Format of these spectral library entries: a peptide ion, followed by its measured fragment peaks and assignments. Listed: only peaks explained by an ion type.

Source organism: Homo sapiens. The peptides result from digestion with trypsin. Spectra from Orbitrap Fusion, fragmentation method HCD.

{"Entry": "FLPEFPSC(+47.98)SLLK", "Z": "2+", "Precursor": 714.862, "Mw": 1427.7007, "peakList": [[1168.562,21,"y10+"],[942.468,21,"y8+"],[795.394,86,"y7+"],[698.343,12,"y6+"],[611.311,13,"y5+"],[460.313,19,"y4+"],[374.173,49,"int(PEF)"],[373.283,21,"y3+"],[261.161,20,"b2+"],[260.198,45,"y2+"],[233.166,67,"a2+"],[147.113,55,"y1+"],[130.087,26,"y1-NH3+"],[129.103,34,"y1-H2O+"],[120.081,100,"imm. F"]]}
Probability correct: 0.90

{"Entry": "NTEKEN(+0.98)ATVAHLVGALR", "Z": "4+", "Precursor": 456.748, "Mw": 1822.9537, "peakList": [[836.513,41,"y8+"],[765.482,37,"y7+"],[676.372,14,"y13++"],[667.366,11,"y13-H2O++"],[628.418,88,"y6+"],[611.852,17,"y12++"],[554.337,37,"y11++"],[545.332,13,"y11-H2O++"],[518.819,41,"y10++"],[515.332,100,"y5+"],[468.296,24,"y9++"],[418.760,37,"y8++"],[416.263,77,"y4+"],[383.241,43,"y7++"],[322.189,17,"int(AHL)"],[188.104,13,"a2+"],[175.120,40,"y1+"],[158.093,9,"y1-NH3+"]]}
Probability correct: 0.98

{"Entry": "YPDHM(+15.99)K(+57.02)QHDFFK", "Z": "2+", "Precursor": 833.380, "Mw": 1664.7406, "peakList": [[1405.641,5,"y10+"],[1341.630,6,"y10-CH4SO+"],[1290.608,6,"y9+"],[1225.506,9,"b9+"],[1161.511,13,"b9-CH4SO+"],[1089.551,16,"y8-CH4SO+"],[1046.488,5,"b8-CH4SO+"],[1006.512,14,"y7+"],[973.425,6,"b7+"],[909.421,5,"b7-CH4SO+"],[824.878,21,"p-NH3++"],[824.379,19,"p-H2O++"],[821.393,7,"y6+"],[801.380,100,"p-CH4SO++"],[760.331,12,"b11++"],[751.843,20,"y11++"],[743.333,6,"y11-NH3++"],[742.834,5,"y11-H2O++"],[719.849,23,"y11-CH4SO++"],[693.339,18,"y5+"],[686.792,19,"b10++"],[645.809,28,"y9++"],[613.258,20,"b9++"],[596.250,6,"b5-CH4SO+"],[556.280,18,"y4+"],[513.210,12,"b4+"],[485.218,9,"a4+"],[441.251,31,"y3+"],[376.153,10,"b3+"],[358.141,6,"b3-H2O+"],[294.182,20,"y2+"],[253.094,5,"int(DH)"],[233.130,7,"a2+"],[147.114,16,"y1+"],[136.076,9,"imm. Y"],[130.086,4,"y1-NH3+"],[129.103,12,"y1-H2O+"]]}
Probability correct: 0.90